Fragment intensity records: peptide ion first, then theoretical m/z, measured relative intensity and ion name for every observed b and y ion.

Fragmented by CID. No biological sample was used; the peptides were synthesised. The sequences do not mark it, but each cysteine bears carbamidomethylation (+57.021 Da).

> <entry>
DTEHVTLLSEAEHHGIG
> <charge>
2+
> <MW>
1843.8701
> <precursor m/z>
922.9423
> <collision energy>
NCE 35
m/z=346.12 | relInt=1 | annotation=b3; m/z=383.20 | relInt=7 | annotation=y4
m/z=425.20 | relInt=1 | annotation=y8(2+); m/z=455.24 | relInt=7 | annotation=b8(2+)
m/z=483.18 | relInt=33 | annotation=b4; m/z=520.26 | relInt=9 | annotation=y5
m/z=525.25 | relInt=1 | annotation=y10(2+); m/z=563.27 | relInt=1 | annotation=b10(2+)
m/z=582.25 | relInt=27 | annotation=b5; m/z=632.32 | relInt=2 | annotation=y12(2+)
m/z=649.31 | relInt=7 | annotation=y6; m/z=663.31 | relInt=4 | annotation=b12(2+)
m/z=681.85 | relInt=2 | annotation=y13(2+); m/z=683.30 | relInt=13 | annotation=b6
m/z=720.34 | relInt=18 | annotation=y7; m/z=731.84 | relInt=5 | annotation=b13(2+)
m/z=750.38 | relInt=22 | annotation=y14(2+); m/z=796.38 | relInt=18 | annotation=b7
m/z=800.37 | relInt=26 | annotation=b14(2+); m/z=814.90 | relInt=10 | annotation=y15(2+)
m/z=828.88 | relInt=22 | annotation=b15(2+); m/z=849.38 | relInt=16 | annotation=y8
m/z=865.43 | relInt=54 | annotation=y16(2+); m/z=885.43 | relInt=100 | annotation=b16(2+)
m/z=909.47 | relInt=22 | annotation=b8; m/z=936.42 | relInt=27 | annotation=y9
m/z=996.50 | relInt=6 | annotation=b9; m/z=1049.50 | relInt=31 | annotation=y10
m/z=1125.54 | relInt=7 | annotation=b10; m/z=1162.59 | relInt=14 | annotation=y11
m/z=1196.58 | relInt=8 | annotation=b11; m/z=1263.63 | relInt=45 | annotation=y12
m/z=1325.62 | relInt=11 | annotation=b12; m/z=1362.70 | relInt=9 | annotation=y13
m/z=1462.68 | relInt=9 | annotation=b13; m/z=1499.76 | relInt=2 | annotation=y14

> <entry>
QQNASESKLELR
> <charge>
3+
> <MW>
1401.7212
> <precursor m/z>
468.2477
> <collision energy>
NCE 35
m/z=175.12 | relInt=2 | annotation=y1; m/z=257.12 | relInt=2 | annotation=b2
m/z=265.67 | relInt=7 | annotation=y4(2+); m/z=288.20 | relInt=22 | annotation=y2
m/z=329.72 | relInt=4 | annotation=y5(2+); m/z=371.17 | relInt=1 | annotation=b3
m/z=373.23 | relInt=46 | annotation=y6(2+); m/z=417.25 | relInt=11 | annotation=y3
m/z=437.21 | relInt=2 | annotation=b8(2+); m/z=437.75 | relInt=25 | annotation=y7(2+)
m/z=481.27 | relInt=100 | annotation=y8(2+); m/z=516.79 | relInt=27 | annotation=y9(2+)
m/z=529.24 | relInt=1 | annotation=b5; m/z=530.33 | relInt=13 | annotation=y4
m/z=558.27 | relInt=8 | annotation=b10(2+); m/z=573.81 | relInt=60 | annotation=y10(2+)
m/z=637.84 | relInt=2 | annotation=y11(2+); m/z=658.28 | relInt=4 | annotation=b6
m/z=658.42 | relInt=4 | annotation=y5; m/z=745.31 | relInt=1 | annotation=b7
m/z=745.46 | relInt=1 | annotation=y6; m/z=873.41 | relInt=1 | annotation=b8
m/z=874.50 | relInt=1 | annotation=y7

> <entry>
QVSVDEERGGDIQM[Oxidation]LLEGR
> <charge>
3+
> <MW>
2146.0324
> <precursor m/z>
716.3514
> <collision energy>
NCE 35
m/z=228.13 | relInt=2 | annotation=b2; m/z=232.14 | relInt=8 | annotation=y2
m/z=294.18 | relInt=1 | annotation=y5(2+); m/z=315.17 | relInt=1 | annotation=b3
m/z=361.18 | relInt=13 | annotation=y3; m/z=367.70 | relInt=2 | annotation=y6(2+)
m/z=414.23 | relInt=1 | annotation=b4; m/z=431.73 | relInt=6 | annotation=y7(2+)
m/z=472.23 | relInt=1 | annotation=b8(2+); m/z=474.27 | relInt=15 | annotation=y4
m/z=488.27 | relInt=4 | annotation=y8(2+); m/z=500.74 | relInt=1 | annotation=b9(2+)
m/z=529.25 | relInt=2 | annotation=b10(2+); m/z=529.26 | relInt=2 | annotation=b5
m/z=574.29 | relInt=1 | annotation=y10(2+); m/z=587.35 | relInt=11 | annotation=y5
m/z=602.80 | relInt=3 | annotation=y11(2+); m/z=643.30 | relInt=2 | annotation=b12(2+)
m/z=658.30 | relInt=1 | annotation=b6; m/z=680.85 | relInt=8 | annotation=y12(2+)
m/z=707.33 | relInt=11 | annotation=b13(2+); m/z=734.39 | relInt=12 | annotation=y6
m/z=745.38 | relInt=15 | annotation=y13(2+); m/z=780.85 | relInt=1 | annotation=b14(2+)
m/z=787.35 | relInt=1 | annotation=b7; m/z=809.90 | relInt=25 | annotation=y14(2+)
m/z=837.39 | relInt=1 | annotation=b15(2+); m/z=862.45 | relInt=11 | annotation=y7
m/z=867.41 | relInt=51 | annotation=y15(2+); m/z=893.94 | relInt=2 | annotation=b16(2+)
m/z=916.94 | relInt=9 | annotation=y16(2+); m/z=943.45 | relInt=1 | annotation=b8
m/z=960.46 | relInt=100 | annotation=y17(2+); m/z=975.53 | relInt=9 | annotation=y8
m/z=986.97 | relInt=1 | annotation=b18(2+); m/z=1000.47 | relInt=2 | annotation=b9
m/z=1057.49 | relInt=1 | annotation=b10; m/z=1090.56 | relInt=1 | annotation=y9
m/z=1147.58 | relInt=1 | annotation=y10; m/z=1172.52 | relInt=1 | annotation=b11
m/z=1204.60 | relInt=1 | annotation=y11; m/z=1285.60 | relInt=1 | annotation=b12
m/z=1560.70 | relInt=1 | annotation=b14